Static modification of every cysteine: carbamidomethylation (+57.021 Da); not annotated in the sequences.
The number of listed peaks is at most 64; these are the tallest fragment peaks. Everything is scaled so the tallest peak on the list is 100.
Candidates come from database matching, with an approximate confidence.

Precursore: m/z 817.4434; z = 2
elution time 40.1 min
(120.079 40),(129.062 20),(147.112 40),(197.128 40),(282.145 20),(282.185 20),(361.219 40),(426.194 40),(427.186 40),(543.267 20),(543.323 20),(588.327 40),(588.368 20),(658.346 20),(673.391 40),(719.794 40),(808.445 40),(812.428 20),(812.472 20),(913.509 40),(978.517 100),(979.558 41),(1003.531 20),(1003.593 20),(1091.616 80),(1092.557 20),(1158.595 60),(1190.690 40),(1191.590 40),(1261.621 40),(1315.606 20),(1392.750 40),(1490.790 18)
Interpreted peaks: 120.079 [immonium F], 147.112 [y1], 426.194 [b4-H2O], 427.186 [b4-NH3], 543.267 [b5], 588.327 [y5], 808.445 [parent-H2O 2+], 978.517 [y9], 1091.616 [y10], 1190.690 [y11], 1392.750 [y13]
Interpretation: QISDVLSGVFNLVDK (90%)
Modified residues: none
Calculated mass: 1632.8723 Da
Bond coverage: 6 of 14
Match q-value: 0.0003
Precursor neutral mass: 1632.872 Da
Order not fixed by the main ion series: Q1-I2, S3-D4, S7-F10, N11-D14

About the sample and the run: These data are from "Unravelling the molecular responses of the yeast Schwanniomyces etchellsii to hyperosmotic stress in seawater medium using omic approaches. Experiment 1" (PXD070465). Schwanniomyces etchellsii was grown in freshwater-based (YPD) or seawater-based (SW-YPD) medium and sampled at different growth stages. Proteomes were compared to find molecular features behind its halotolerance. Conditions of this sample: organism: Schwanniomyces etchellsii; strain: CECT 11406; material: yeast cells. Proteolysis: trypsin. Measurements were performed with TripleTOF 6600+ as the instrument.